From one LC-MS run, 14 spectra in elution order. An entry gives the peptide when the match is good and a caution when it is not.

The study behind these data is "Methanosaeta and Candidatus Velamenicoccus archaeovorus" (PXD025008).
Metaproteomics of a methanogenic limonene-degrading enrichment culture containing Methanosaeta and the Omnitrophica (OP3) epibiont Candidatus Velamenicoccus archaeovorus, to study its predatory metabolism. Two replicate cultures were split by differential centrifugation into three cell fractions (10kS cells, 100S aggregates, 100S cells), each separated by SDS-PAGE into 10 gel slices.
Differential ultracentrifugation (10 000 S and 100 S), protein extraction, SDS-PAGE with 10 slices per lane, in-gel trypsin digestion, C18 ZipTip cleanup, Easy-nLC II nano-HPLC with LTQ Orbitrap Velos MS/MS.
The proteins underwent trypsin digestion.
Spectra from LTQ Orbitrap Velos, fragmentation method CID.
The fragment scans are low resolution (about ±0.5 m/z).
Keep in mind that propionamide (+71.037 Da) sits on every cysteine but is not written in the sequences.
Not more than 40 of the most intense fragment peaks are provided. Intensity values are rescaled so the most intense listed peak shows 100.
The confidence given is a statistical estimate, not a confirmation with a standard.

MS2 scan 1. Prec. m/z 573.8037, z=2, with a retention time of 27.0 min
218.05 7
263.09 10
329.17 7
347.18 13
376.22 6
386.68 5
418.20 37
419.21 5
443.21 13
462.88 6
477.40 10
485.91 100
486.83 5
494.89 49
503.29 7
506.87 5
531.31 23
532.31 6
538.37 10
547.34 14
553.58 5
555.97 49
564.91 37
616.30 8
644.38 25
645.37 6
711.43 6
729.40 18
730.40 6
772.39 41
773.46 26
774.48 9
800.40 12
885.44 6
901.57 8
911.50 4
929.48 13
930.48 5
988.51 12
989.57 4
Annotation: 485.91 (y9-H2O^2+), 494.89 (y9^2+), 772.39 (a8), 418.20 (y4), 564.91 (p-H2O^2+), 773.46 (y7), 644.38 (y6), 531.31 (y5), 729.40 (b7), 929.48 (b9), 347.18 (y3), 988.51 (y9), 800.40 (b8), 538.37 (y10^2+), 774.48 (y7 13C), 616.30 (b6), 901.57 (y8), 503.29 (b5), 329.17 (y3-H2O), 711.43 (b7-H2O), 645.37 (y6 13C), 532.31 (y5 13C), 730.40 (b7 13C), 419.21 (y4 13C), 930.48 (b9 13C), 911.50 (b9-H2O), 989.57 (y9 13C)
Leading candidate: ASSQELIAEAK [near certain]
Bond coverage: 9 of 10; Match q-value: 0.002

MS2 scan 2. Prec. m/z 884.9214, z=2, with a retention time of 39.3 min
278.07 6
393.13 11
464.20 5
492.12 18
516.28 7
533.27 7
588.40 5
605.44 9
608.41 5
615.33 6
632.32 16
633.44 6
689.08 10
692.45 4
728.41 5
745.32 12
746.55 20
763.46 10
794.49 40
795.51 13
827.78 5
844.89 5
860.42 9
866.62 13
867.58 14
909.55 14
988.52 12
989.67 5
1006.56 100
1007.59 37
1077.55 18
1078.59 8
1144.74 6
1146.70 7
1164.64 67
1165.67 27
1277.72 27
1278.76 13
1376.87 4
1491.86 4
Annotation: 1006.56 (y9), 1164.64 (y11), 794.49 (y7), 1007.59 (y9 13C), 1165.67 (y11 13C), 1277.72 (y12), 746.55 (y14^2+ or b7-NH3), 492.12 (b4), 1077.55 (y10), 909.55 (y8), 1278.76 (y12 13C), 795.51 (y7 13C), 745.32 (b7-H2O), 988.52 (y9-H2O), 393.13 (b3), 763.46 (b7), 689.08 (y13^2+), 860.42 (b8), 605.44 (b5), 1078.59 (y10 13C), 1146.70 (y11-H2O), 278.07 (b2), 989.67 (y9-H2O 13C), 464.20 (a4), 608.41 (y5), 588.40 (b5-NH3), 1491.86 (y14), 1376.87 (y13), 692.45 (b6)
Leading candidate: NYDVISAPN(+0.98)GEEGFKK [very likely]
Bond coverage: 9 of 15; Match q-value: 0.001

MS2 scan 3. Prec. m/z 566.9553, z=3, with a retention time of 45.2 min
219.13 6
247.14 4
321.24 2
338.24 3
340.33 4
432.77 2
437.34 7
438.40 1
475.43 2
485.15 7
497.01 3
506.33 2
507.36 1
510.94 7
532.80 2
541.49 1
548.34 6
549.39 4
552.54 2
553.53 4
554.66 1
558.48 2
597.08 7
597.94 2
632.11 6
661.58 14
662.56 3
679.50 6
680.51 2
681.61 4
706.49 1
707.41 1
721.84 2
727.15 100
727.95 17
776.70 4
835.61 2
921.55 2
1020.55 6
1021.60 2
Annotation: -
Leading candidate: no peptide assigned

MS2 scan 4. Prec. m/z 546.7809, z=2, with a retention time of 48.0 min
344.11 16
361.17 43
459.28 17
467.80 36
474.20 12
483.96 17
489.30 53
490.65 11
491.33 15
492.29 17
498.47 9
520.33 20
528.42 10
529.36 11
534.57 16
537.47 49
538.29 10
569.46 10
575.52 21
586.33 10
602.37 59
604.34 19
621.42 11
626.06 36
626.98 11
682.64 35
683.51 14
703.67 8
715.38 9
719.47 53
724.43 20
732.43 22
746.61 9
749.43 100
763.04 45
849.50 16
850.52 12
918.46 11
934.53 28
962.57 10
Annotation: 749.43 (y5), 602.37 (y4), 489.30 (y3), 537.47 (p-H2O^2+), 361.17 (y2), 467.80 (y7^2+), 934.53 (y7), 732.43 (b7), 604.34 (b6), 344.11 (b4), 491.33 (b5), 474.20 (b5-NH3), 918.46 (b8), 586.33 (b6-H2O), 715.38 (b7-NH3)
Leading candidate: SAGQFLQWR [near certain]
Bond coverage: 6 of 8; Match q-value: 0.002

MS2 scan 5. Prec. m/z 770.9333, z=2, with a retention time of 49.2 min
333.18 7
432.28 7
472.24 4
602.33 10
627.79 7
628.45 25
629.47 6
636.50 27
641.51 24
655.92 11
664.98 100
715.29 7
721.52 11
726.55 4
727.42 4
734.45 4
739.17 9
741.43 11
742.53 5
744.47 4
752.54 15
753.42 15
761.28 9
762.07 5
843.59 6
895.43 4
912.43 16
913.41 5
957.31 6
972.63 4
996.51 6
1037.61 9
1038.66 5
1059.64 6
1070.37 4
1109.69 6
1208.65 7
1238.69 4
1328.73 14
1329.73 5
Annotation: 664.98 (y13^2+), 636.50 (y12^2+), 1328.73 (y13), 655.92 (y13-H2O^2+), 721.52 (y14^2+), 602.33 (y6), 1208.65 (b12), 333.18 (y3), 432.28 (y4), 1109.69 (b11), 1059.64 (y10), 843.59 (y8), 996.51 (b10), 1329.73 (y13 13C), 972.63 (y9)
Leading candidate: VIGPN(+0.98)SEQLGIVSVK [very likely]
Bond coverage: 10 of 14; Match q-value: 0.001

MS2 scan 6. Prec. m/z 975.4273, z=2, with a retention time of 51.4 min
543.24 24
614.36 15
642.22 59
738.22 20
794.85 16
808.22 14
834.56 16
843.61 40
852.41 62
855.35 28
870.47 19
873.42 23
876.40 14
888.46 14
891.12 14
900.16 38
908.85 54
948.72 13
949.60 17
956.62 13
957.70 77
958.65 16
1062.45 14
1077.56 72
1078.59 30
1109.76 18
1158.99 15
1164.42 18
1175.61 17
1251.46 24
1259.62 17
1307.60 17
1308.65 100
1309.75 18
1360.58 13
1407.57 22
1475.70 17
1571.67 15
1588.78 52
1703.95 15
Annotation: 1308.65 (y13), 1077.56 (y10), 642.22 (b5), 1588.78 (b15), 1078.59 (y10 13C), 855.35 (b8-H2O), 543.24 (b4), 1251.46 (y12), 873.42 (b8), 1407.57 (y14), 1309.75 (y13 13C), 1164.42 (y11), 1475.70 (b14), 1259.62 (b12), 614.36 (a5), 1571.67 (b15-NH3), 1703.95 (b16), 876.40 (y8), 1360.58 (b13)
Leading candidate: NWNQVGSSNSNATDIDLD [near certain]
Bond coverage: 11 of 17; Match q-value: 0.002

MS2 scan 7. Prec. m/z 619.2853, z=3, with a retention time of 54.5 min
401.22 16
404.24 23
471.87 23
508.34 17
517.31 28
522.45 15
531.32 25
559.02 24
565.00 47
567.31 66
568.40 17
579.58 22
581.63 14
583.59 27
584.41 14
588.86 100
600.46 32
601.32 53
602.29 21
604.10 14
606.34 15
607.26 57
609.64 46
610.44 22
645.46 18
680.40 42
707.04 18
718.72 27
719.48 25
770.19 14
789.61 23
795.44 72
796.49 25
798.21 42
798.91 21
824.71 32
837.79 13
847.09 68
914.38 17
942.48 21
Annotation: 588.86 (b11^2+), 795.44 (y7), 847.09 (y16^2+), 567.31 (y5), 565.00 (y16^3+), 680.40 (y6), 798.21 (y15^2+), 796.49 (y7 13C), 531.32 (b10^2+), 471.87 (y8^2+), 404.24 (y4), 579.58 (y11^2+), 942.48 (y8), 645.46 (b12^2+), 568.40 (y5 13C), 914.38 (b9), 522.45 (b10-H2O^2+)
Leading candidate: YPGEHN(+0.98)AGSFDLYSLGK [very likely]
Bond coverage: 8 of 16; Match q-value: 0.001

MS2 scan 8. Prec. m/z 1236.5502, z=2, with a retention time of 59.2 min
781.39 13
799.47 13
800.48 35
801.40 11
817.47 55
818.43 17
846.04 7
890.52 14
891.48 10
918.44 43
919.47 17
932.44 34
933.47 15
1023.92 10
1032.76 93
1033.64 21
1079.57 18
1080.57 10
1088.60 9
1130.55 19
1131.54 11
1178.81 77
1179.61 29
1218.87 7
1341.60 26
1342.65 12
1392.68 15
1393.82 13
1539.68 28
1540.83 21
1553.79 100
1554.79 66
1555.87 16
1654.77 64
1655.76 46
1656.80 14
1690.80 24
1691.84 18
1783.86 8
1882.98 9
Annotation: 1554.79 (y13), 1654.77 (b13), 1655.76 (b13 13C), 918.44 (b7), 800.48 (y7-H2O), 1179.61 (y10), 1539.68 (b12), 1540.83 (b12 13C), 1130.55 (b9), 1691.84 (y14), 818.43 (y7), 919.47 (b7 13C), 1555.87 (y13 13C), 933.47 (y8), 1392.68 (b11), 890.52 (a7), 781.39 (b6), 1393.82 (b11 13C), 1342.65 (y11), 1131.54 (b9 13C), 1080.57 (y9), 1088.60 (y18-H2O^2+), 1882.98 (b15), 1783.86 (b14)
Leading candidate: DYEPLYHPDYVFDQ(+0.98)VEQADK [toss-up]; alternatively DYEPLYHPDYVFDQVEQADK isolated at M+1 [long shot]; alternatively DYEPLYHPDYVFDQVEQ(+0.98)ADK [long shot]

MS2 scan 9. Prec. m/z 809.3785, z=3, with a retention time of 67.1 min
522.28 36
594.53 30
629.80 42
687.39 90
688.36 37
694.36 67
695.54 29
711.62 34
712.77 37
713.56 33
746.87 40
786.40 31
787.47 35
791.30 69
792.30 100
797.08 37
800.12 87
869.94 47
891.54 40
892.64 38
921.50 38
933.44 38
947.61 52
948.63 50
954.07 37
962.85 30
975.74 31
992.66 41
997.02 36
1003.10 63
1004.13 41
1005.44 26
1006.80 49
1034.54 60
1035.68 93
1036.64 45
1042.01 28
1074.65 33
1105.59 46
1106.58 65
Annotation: 687.39 (y6), 869.94 (b16^2+), 629.80 (b12^2+), 746.87 (b14^2+), 933.44 (y8), 688.36 (y6 13C), 711.62 (b13^2+), 786.40 (y7), 594.53 (b11^2+)
Leading candidate: SGCEGDEIIVLAYAM(+15.99)VPENEAK isolated at M+1 [very likely]
Bond coverage: 6 of 21; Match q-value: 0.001

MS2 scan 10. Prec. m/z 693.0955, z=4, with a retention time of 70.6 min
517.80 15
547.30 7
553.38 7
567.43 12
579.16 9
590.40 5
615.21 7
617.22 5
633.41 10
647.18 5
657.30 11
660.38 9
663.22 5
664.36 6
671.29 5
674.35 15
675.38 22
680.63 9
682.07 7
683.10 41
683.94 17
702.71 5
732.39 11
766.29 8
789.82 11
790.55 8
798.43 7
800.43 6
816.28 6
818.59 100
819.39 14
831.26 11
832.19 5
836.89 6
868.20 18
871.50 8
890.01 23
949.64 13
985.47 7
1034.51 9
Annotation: 818.59 (y15^2+), 683.10 (y12^2+), 868.20 (y16^2+), 517.80 (b9^2+), 949.64 (y17^2+), 567.43 (b10^2+), 657.30 (y18^3+), 789.82 (y14^2+), 732.39 (y13^2+), 633.41 (y17^3+), 579.16 (y16^3+), 1034.51 (b9 or y19^2+), 871.50 (b8), 800.43 (b7), 590.40 (y10^2+)
Leading candidate: DKGWDVVAYVGDVGQGEDFSLVEKR isolated at M+1 [very likely]
Bond coverage: 8 of 24; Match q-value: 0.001

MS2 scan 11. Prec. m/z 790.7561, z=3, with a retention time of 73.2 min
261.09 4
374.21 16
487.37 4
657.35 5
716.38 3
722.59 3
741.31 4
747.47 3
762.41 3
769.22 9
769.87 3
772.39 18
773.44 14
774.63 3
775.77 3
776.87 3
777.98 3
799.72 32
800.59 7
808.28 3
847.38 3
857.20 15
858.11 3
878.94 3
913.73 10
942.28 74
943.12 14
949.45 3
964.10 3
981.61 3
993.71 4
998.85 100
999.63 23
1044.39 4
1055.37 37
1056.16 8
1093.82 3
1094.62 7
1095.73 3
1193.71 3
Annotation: 998.85 (y19^2+), 942.28 (y18^2+), 1055.37 (y20^2+), 799.72 (y15^2+), 772.39 (b7), 374.21 (b3), 857.20 (y16^2+), 913.73 (y17^2+), 1094.62 (y10), 487.37 (b4), 261.09 (b2), 722.59 (y13^2+), 1095.73 (y10 13C), 716.38 (y6), 1193.71 (y11)
Leading candidate: M(+15.99)LILGIDPGLHVTGYGLIEADR isolated at M+1 [near certain]
Bond coverage: 10 of 21; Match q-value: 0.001

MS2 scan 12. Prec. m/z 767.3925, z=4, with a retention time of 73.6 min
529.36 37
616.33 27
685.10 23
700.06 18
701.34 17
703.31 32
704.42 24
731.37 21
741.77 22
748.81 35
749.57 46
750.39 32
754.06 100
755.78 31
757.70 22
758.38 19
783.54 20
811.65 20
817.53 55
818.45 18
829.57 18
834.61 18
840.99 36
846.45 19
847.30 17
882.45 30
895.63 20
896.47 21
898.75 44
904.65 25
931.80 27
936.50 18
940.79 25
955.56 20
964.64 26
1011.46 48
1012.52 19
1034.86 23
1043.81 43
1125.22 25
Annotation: 817.53 (y8), 1043.81 (b17^2+), 529.36 (y5), 703.31 (y7), 616.33 (y6), 1125.22 (b18^2+), 685.10 (b11^2+ or y12^2+), 741.77 (y13^2+ or b12^2+), 783.54 (b13-H2O^2+ or y14-H2O^2+), 818.45 (y8 13C)
Leading candidate: LKPQVDLFWLQNTNDSWYNSSGVVVR isolated at M+1 [very likely]
Bond coverage: 5 of 25; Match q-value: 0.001

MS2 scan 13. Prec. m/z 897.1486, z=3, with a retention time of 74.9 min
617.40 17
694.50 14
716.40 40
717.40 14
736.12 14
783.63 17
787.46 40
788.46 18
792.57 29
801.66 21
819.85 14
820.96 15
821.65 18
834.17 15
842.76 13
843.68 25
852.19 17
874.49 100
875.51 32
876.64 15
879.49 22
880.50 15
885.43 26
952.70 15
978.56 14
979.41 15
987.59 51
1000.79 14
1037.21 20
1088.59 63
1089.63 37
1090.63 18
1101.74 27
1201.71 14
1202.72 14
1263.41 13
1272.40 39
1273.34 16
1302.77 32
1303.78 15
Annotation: 874.49 (y8), 1088.59 (y10), 987.59 (y9), 716.40 (y6), 787.46 (y7), 1272.40 (b24^2+), 1089.63 (y10 13C), 1302.77 (y12), 875.51 (y8 13C), 792.57 (b15-H2O^2+), 1101.74 (b21^2+), 801.66 (b15^2+), 1037.21 (b20^2+), 788.46 (y7 13C), 852.19 (b16^2+), 617.40 (y5), 1303.78 (y12 13C), 1000.79 (y19^2+), 694.50 (b13^2+), 717.40 (y6 13C), 1201.71 (y11), 978.56 (b19-H2O^2+), 1263.41 (b24-H2O^2+)
Leading candidate: EKTIAFSNPN(+0.98)GQVTITLSAVEDLIK [toss-up]; alternatively EKTIAFSN(+0.98)PNGQVTITLSAVEDLIK [long shot]

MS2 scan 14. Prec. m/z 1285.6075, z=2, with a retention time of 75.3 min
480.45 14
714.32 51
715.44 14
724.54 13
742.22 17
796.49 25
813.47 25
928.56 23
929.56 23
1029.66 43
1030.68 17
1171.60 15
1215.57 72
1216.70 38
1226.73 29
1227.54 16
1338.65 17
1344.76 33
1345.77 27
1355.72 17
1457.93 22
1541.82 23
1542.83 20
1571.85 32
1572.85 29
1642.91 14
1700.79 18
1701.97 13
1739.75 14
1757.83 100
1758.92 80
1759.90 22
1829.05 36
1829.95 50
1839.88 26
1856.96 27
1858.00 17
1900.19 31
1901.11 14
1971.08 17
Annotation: 1757.83 (y15), 1758.92 (y15 13C), 1215.57 (y10), 714.32 (y6), 1829.95 (y16 13C), 1029.66 (y9), 1216.70 (y10 13C), 1829.05 (y16), 1344.76 (y11), 1571.85 (y13), 1900.19 (y17), 1226.73 (b12), 1572.85 (y13 13C), 1856.96 (b17), 1345.77 (y11 13C), 1839.88 (b17-NH3), 796.49 (b8-NH3), 813.47 (b8), 928.56 (y8), 1541.82 (b14), 1457.93 (y12), 1542.83 (b14 13C), 1700.79 (y14), 1355.72 (b13), 1858.00 (b17 13C), 1971.08 (y18), 1338.65 (b13-NH3), 742.22 (b7), 1030.68 (y9 13C), 1227.54 (b12 13C), 1171.60 (y21^2+), 1642.91 (b15), 1901.11 (y17 13C), 715.44 (y6 13C), 480.45 (y4), 724.54 (b7-H2O), 1701.97 (y14 13C)
Leading candidate: NNLQ(+0.98)EAAAGENLEWTTLYADFAK [toss-up]; alternatively NN(+0.98)LQEAAAGENLEWTTLYADFAK [long shot]; alternatively N(+0.98)NLQEAAAGENLEWTTLYADFAK [long shot]